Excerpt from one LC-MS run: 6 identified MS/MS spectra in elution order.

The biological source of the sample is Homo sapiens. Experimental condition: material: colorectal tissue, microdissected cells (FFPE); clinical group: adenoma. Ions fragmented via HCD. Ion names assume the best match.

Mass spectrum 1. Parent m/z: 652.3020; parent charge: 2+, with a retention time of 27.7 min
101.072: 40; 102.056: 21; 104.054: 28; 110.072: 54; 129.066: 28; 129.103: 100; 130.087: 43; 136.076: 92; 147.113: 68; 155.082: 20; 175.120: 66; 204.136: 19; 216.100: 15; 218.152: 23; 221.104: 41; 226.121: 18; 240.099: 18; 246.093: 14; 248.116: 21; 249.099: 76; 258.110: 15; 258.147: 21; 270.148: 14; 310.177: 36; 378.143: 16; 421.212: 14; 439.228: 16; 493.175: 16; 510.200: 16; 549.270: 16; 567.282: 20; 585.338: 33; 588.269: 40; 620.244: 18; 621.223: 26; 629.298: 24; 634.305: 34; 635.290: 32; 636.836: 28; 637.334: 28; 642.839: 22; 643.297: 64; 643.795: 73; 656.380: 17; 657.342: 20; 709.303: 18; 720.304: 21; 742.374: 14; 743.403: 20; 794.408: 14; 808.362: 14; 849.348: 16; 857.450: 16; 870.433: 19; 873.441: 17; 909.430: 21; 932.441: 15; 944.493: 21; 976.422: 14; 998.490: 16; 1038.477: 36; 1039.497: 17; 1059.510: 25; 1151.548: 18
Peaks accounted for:
147.113: y1 +K
310.177: y2 +Y
567.282: y4 +EQ
794.408: y6 +QV
909.430: y7 +D
1038.477: y8 +E
588.269: y9++ +H
510.200: b4
129.103: y1-H2O
130.087: y1-NH3
421.212: y3-NH3
549.270: y4-H2O
248.116: b2-H2O
249.099: b2-NH3
378.143: b3-NH3
493.175: b4-NH3
620.244: b5-H2O
621.223: b5-NH3
720.304: b6-NH3
849.348: b7-NH3
976.422: b8-H2O
101.072: a1
643.297: prec-H2O++
643.795: prec-NH3++
240.099: internal EQ-H2O
258.110: internal EQ
102.056: E immonium
110.072: H immonium
136.076: Y immonium
Call: QHEDQVEQYK, almost certain, 99%
Modifications: none
Chemical formula: C55H82N16O21

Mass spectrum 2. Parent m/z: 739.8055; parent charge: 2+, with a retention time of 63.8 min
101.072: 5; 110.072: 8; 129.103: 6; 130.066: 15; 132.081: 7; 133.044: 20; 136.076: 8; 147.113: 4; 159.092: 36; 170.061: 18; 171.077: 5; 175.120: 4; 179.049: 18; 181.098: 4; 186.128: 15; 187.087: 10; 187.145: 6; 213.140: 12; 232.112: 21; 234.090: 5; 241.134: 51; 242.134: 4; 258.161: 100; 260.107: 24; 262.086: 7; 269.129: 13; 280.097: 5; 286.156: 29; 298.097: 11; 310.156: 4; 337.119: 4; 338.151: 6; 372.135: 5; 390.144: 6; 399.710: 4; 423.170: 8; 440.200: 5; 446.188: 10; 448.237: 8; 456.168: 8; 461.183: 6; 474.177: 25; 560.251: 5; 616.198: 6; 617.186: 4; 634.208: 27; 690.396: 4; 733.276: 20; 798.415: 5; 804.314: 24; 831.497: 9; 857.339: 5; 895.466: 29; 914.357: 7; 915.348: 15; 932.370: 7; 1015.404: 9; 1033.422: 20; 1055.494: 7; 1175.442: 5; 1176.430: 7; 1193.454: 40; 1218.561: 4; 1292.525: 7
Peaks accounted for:
179.049: y1 +C[+57.0215]
280.097: y2 +T
337.119: y3 +G
474.177: y4 +H
634.208: y5 +C[+57.0215]
733.276: y6 +V
804.314: y7 +A
932.370: y8 +Q
1033.422: y9 +T
1193.454: y10 +C[+57.0215]
1292.525: y11 +V
286.156: b2 +WV
446.188: b3 +C[+57.0215]
262.086: y2-H2O
456.168: y4-H2O
616.198: y5-H2O
914.357: y8-H2O
915.348: y8-NH3
1015.404: y9-H2O
1175.442: y10-H2O
1176.430: y10-NH3
258.161: a2
232.112: internal VC[+57.0215]-CO
260.107: internal VC[+57.0215]
298.097: internal C[+57.0215]H
372.135: internal C[+57.0215]TQ-H2O
390.144: internal C[+57.0215]TQ
461.183: internal C[+57.0215]TQA
101.072: Q immonium
110.072: H immonium
133.044: C(cam) immonium
159.092: W immonium
Call: WVC[+57.0215]TQAVC[+57.0215]HGTC[+57.0215], almost certain, 99%
Modifications: carbamidomethylation on C3, carbamidomethylation on C8 and carbamidomethylation on C12
Chemical formula: C60H91N19O19S3

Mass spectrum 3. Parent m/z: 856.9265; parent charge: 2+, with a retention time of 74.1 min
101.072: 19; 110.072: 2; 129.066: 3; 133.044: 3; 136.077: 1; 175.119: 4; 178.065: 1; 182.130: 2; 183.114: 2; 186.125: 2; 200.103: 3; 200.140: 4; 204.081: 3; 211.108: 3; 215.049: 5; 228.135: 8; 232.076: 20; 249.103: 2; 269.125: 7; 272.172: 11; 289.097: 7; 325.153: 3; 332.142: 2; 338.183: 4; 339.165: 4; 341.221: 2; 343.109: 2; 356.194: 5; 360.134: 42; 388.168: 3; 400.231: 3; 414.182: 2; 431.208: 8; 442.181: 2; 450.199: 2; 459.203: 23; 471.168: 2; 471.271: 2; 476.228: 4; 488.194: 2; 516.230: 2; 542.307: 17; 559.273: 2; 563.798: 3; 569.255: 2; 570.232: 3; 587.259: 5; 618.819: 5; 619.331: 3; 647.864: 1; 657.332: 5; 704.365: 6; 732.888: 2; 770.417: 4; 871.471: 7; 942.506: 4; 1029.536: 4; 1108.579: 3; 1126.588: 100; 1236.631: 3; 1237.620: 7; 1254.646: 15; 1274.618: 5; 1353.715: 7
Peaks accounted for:
175.119: y1 +R
272.172: y2 +P
400.231: y3 +Q
471.271: y4 +A
542.307: y5 +A
657.332: y6 +D
770.417: y7 +L
871.471: y8 +T
942.506: y9 +A
1029.536: y10 +S
1126.588: y11 +P
563.798: y11++
1254.646: y12 +Q
1353.715: y13 +V
232.076: b2 +AC[+57.0215]
360.134: b3 +Q
459.203: b4 +V
587.259: b5 +Q
1108.579: y11-H2O
1236.631: y12-H2O
1237.620: y12-NH3
618.819: y12-H2O++
343.109: b3-NH3
442.181: b4-NH3
569.255: b5-H2O
570.232: b5-NH3
204.081: a2
332.142: a3
431.208: a4
200.103: internal AQ
200.140: internal QV-CO
228.135: internal QV
289.097: internal C[+57.0215]Q
356.194: internal QVQ
388.168: internal C[+57.0215]QV
101.072: Q immonium
133.044: C(cam) immonium
Call: AC[+57.0215]QVQPSATLDAAQPR, almost certain, 99%
Modifications: carbamidomethylation on C2
Chemical formula: C70H117N23O25S

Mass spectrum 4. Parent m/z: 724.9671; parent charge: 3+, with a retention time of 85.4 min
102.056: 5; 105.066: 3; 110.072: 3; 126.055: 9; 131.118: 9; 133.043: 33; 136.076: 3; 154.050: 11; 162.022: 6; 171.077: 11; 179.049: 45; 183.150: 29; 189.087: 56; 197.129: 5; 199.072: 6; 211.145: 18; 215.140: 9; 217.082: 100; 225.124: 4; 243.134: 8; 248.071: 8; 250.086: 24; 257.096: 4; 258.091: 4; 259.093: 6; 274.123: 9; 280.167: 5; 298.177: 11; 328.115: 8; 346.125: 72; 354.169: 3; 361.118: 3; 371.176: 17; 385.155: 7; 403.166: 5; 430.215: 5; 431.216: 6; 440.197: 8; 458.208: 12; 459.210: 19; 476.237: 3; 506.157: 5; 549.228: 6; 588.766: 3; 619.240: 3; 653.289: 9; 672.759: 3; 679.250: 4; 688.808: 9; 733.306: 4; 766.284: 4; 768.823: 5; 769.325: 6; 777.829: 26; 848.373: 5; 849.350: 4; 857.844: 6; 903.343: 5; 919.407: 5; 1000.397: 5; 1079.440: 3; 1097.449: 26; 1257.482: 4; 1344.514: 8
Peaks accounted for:
179.049: y1 +C[+57.0215]
250.086: y2 +A
679.250: y5 +HYE
766.284: y6 +S
903.343: y7 +H
1000.397: y8 +P
1097.449: y9 +P
549.228: y9++
1257.482: y10 +C[+57.0215]
1344.514: y11 +S
672.759: y11++
777.829: y13++ +PL
857.844: y14++ +C[+57.0215]
217.082: b2 +SE
346.125: b3 +E
459.210: b4 +L
619.240: b5 +C[+57.0215]
361.118: y3-H2O
1079.440: y9-H2O
768.823: y13-H2O++
199.072: b2-H2O
328.115: b3-H2O
189.087: a2
431.216: a4
183.150: internal PL-CO
211.145: internal PL
215.140: internal EL-CO
225.124: internal EL-H2O
243.134: internal EL
248.071: internal SC[+57.0215]
258.091: internal C[+57.0215]P
259.093: internal EE
274.123: internal LC[+57.0215]
280.167: internal PLS-H2O
298.177: internal PLS
371.176: internal LC[+57.0215]P
385.155: internal ELC[+57.0215]-H2O
403.166: internal ELC[+57.0215]
458.208: internal C[+57.0215]PLS
102.056: E immonium
110.072: H immonium
133.043: C(cam) immonium
136.076: Y immonium
769.325: y13-H2O++ 13C
Call: SEELC[+57.0215]PLSC[+57.0215]PPHSHYEAC[+57.0215], almost certain, 99%
Modifications: carbamidomethylation on C5, carbamidomethylation on C9 and carbamidomethylation on C18
Chemical formula: C90H133N25O32S3

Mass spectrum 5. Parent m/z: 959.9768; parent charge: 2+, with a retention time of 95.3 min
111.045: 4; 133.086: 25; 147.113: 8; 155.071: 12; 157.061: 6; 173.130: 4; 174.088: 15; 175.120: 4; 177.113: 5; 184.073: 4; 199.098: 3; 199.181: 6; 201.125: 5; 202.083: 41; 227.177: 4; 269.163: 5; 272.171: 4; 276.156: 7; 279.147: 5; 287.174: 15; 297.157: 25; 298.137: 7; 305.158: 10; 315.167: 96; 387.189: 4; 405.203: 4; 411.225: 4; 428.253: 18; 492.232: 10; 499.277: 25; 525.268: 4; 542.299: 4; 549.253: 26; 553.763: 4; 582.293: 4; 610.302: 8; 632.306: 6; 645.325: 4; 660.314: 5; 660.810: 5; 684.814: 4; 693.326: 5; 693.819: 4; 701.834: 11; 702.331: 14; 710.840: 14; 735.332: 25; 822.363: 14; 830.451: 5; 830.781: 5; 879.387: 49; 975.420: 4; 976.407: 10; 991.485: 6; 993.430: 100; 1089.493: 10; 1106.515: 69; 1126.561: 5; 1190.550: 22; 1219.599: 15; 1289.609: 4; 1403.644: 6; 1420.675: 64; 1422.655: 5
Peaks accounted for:
147.113: y1 +K
276.156: y2 +E
405.203: y3 +E
492.232: y4 +S
549.253: y5 +G
735.332: y6 +W
822.363: y7 +S
879.387: y8 +G
993.430: y9 +N
1106.515: y10 +L
553.763: y10++
1219.599: y11 +L
610.302: y11++
1420.675: y13 +NS
710.840: y13++
387.189: y3-H2O
975.420: y9-H2O
976.407: y9-NH3
1089.493: y10-NH3
1289.609: y12-NH3
1403.644: y13-NH3
701.834: y13-H2O++
702.331: y13-NH3++
173.130: internal SL-CO
174.088: internal NS-CO
184.073: internal NS-H2O
199.181: internal LL-CO
201.125: internal SL
202.083: internal NS
227.177: internal LL
297.157: internal NSL-H2O
315.167: internal NSL
428.253: internal NSLL
Call: [+43.0058]-TVVRNSLLNGSWGSEEK, highly likely, 90%
Modifications: carbamylation on the N-terminus
Chemical formula: C81H131N25O29

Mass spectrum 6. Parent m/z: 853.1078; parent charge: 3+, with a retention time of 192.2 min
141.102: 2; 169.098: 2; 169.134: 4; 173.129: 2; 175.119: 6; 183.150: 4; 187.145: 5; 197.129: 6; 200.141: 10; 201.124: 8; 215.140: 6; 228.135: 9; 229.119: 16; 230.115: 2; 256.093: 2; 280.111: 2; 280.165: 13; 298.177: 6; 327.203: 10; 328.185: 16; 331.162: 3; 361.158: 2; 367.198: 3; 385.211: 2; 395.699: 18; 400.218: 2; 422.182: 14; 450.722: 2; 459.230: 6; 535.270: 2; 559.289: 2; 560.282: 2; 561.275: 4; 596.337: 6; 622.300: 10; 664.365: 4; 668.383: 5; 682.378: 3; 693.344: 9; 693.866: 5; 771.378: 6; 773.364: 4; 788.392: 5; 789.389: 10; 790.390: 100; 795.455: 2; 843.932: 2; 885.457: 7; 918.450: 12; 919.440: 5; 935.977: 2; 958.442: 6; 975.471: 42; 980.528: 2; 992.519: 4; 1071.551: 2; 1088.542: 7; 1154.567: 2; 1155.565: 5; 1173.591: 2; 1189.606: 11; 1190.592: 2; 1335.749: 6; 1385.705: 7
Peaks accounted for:
175.119: y1 +R
422.182: y3 +SC[+57.0215]
535.270: y4 +I
622.300: y5 +S
693.344: y6 +A
790.390: y7 +P
395.699: y7++
918.450: y8 +Q
975.471: y9 +G
1189.606: y11 +TL
773.364: y7-NH3
450.722: y8-H2O++
958.442: y9-NH3
1155.565: b11-NH3
141.102: internal PA-CO
169.098: internal PA
169.134: internal PV-CO
173.129: internal LS-CO
187.145: internal TL-CO
197.129: internal PV
201.124: internal LS
215.140: internal TL
280.165: internal SPL-H2O
298.177: internal SPL
361.158: internal ISC[+57.0215]
385.211: internal SPLS
400.218: internal TLGQ
Call: DVVMTQ[+0.9840]SPLSLPVTLGQPASISC[+57.0215]R, highly likely, 90%
Modifications: deamidation on Q6 and carbamidomethylation on C23
Chemical formula: C109H185N29O37S2